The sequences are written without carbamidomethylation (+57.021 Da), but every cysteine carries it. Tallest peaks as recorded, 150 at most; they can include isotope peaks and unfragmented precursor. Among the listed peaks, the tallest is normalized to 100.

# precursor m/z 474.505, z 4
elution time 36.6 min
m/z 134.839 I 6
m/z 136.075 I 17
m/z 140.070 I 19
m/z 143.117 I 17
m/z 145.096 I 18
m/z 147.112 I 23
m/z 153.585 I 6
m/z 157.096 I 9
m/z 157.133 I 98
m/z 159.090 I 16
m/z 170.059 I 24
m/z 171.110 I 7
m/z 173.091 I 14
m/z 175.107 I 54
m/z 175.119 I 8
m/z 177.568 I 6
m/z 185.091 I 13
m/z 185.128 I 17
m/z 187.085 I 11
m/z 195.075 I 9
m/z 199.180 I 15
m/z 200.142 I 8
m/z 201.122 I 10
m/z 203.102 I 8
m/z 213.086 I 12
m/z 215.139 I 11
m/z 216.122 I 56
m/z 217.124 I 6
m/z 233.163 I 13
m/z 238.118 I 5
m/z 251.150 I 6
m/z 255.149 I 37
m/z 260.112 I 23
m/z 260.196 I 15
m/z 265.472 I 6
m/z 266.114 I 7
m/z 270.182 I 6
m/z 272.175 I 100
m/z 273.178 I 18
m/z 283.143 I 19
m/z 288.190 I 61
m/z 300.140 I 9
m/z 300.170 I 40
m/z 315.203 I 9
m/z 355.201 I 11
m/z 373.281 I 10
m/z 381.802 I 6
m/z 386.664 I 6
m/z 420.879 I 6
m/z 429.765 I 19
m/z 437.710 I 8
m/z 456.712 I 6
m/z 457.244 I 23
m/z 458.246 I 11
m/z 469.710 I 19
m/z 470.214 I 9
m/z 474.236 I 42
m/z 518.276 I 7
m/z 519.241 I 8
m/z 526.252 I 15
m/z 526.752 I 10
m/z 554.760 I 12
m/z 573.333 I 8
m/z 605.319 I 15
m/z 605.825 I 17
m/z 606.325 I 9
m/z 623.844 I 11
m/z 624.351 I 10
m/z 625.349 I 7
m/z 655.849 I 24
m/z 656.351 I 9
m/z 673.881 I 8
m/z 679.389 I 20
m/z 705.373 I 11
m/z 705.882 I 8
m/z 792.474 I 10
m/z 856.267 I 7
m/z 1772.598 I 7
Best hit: ALETAVTPRPM[+15.9949]SHDLIK (very likely, 90%)
PTMs: oxidation on M11 | Molecular formula: C82H139N23O26S | Matched intensity: 21% | Bonds covered: 7 of 16 | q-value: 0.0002 | Taxon: Nitrospira moscoviensis | Neutral mass: 1893.991 Da | Stretches of unproven order: A1-L2, E3-A5, P8-D14
Peak identities: 147.11: y1, 157.13: a2, 185.13: b2, 260.20: y2, 373.28: y3, 605.32: y10^2+, 605.83: y10^2+ isotope, 606.33: y10^2+ 2nd isotope, 623.84: y11-CH4SO^2+, 624.35: y11-CH4SO^2+ isotope, 655.85: y11^2+, 656.35: y11^2+ isotope, 705.37: y12^2+

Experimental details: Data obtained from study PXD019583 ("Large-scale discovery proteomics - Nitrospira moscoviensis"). The biological material was derived from Nitrospira moscoviensis. Sample conditions: run type: fraction series; strain: M-1; genome: NZ_CP011801.1; material: cells; medium: NOB mineral salts medium with nitrite; setting: membrane bioreactor, steady state; extract: soluble protein fraction, high pH reversed-phase fractionated; fraction: high pH fraction 5. The sample was digested using trypsin. Analysis was carried out on Q Exactive.